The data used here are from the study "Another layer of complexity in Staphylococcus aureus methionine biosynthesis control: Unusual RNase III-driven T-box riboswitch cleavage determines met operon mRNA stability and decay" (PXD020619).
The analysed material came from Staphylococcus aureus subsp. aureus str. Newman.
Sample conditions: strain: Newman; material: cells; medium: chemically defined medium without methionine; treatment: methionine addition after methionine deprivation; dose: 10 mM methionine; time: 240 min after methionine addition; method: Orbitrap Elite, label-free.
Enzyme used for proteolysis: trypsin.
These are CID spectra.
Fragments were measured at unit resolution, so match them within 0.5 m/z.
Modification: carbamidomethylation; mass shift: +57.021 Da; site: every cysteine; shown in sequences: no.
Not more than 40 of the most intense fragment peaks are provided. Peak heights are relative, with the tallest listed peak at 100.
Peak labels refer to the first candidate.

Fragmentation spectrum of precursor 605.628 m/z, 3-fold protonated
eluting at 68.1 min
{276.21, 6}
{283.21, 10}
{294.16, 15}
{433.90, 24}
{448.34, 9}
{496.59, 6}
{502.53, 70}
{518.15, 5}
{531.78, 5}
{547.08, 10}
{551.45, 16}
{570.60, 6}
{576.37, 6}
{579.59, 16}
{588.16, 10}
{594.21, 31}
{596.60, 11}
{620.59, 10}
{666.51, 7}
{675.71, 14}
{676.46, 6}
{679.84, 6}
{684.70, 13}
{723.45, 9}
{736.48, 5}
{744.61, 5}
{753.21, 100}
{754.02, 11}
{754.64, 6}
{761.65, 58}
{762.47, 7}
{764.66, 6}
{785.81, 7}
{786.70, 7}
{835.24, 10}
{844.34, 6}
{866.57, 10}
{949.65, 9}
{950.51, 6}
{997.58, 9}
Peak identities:
y_2 294.16
y_4 551.45
y_5 666.51
y_7 866.57
y_7++ 433.90
y_9++ 547.08
y_10++ 620.59
y_11++ 684.70
y_12++ 753.21
y_12+++ 502.53
b_3 448.34
b_4 576.37
b_5 723.45
b_7 949.65
b_8++ 531.78
b_12++ 761.65
b_13++ 835.24
y_6-NH3 736.48
a_2 283.21
b_7 isotope 950.51
Putative IDs:
#1 YFHQFPELSDKEFK | 0.99
Molecular formula: C87H119N19O24; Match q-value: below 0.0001; Taxon: Staphylococcus aureus; Precursor neutral mass: 1813.862 Da